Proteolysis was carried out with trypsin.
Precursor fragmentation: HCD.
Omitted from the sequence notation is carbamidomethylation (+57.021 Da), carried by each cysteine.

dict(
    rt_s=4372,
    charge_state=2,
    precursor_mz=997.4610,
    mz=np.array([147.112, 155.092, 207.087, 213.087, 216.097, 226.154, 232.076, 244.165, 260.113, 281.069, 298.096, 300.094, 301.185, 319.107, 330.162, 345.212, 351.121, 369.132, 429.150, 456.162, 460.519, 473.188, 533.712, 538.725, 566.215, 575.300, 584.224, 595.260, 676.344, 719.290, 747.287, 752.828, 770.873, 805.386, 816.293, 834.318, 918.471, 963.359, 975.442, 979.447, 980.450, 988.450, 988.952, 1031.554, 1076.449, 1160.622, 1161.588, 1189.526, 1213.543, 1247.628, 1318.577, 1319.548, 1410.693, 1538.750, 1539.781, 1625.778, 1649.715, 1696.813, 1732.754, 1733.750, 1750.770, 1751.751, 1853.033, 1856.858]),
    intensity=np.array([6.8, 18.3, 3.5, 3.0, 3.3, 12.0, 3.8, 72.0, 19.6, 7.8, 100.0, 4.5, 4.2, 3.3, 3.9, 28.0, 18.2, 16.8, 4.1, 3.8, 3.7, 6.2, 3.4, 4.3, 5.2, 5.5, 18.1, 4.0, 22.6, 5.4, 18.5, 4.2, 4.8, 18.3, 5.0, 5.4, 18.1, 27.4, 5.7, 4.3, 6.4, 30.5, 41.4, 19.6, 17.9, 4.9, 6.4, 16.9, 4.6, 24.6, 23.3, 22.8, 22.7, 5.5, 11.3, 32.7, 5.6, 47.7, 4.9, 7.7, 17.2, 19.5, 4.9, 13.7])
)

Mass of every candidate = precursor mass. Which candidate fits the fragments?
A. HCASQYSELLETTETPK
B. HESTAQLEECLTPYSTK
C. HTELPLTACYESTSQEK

A, namely HCASQYSELLETTETPK. Matches (b and y ions) = 28 for A, 2 for B and 2 for C.

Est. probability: 0.99
Annotated peaks: y1 at 147.11, SQ internal at 216.10, y2-H2O at 226.15, CA internal at 232.08, y2 at 244.17, b2 at 298.10, CAS internal at 319.11, SEL internal at 330.16, y3 at 345.21, b3-H2O at 351.12, b3 at 369.13, b4 at 456.16, b9++ at 538.73, b5-H2O at 566.22, y5 at 575.30, b5 at 584.22, b10++ at 595.26, y6 at 676.34, a6 at 719.29, b6 at 747.29, y7 at 805.39, b7-H2O at 816.29, b7 at 834.32, y8 at 918.47, b8 at 963.36, prec-H2O++ at 988.45, prec-NH3++ at 988.95, y9 at 1031.55, b9 at 1076.45, b10 at 1189.53, y11 at 1247.63, b11 at 1318.58, y12 at 1410.69, y13 at 1538.75, y14 at 1625.78, b14 at 1649.72, y15 at 1696.81, b15-H2O at 1732.75, b15-NH3 at 1733.75, b15 at 1750.77, y16 at 1856.86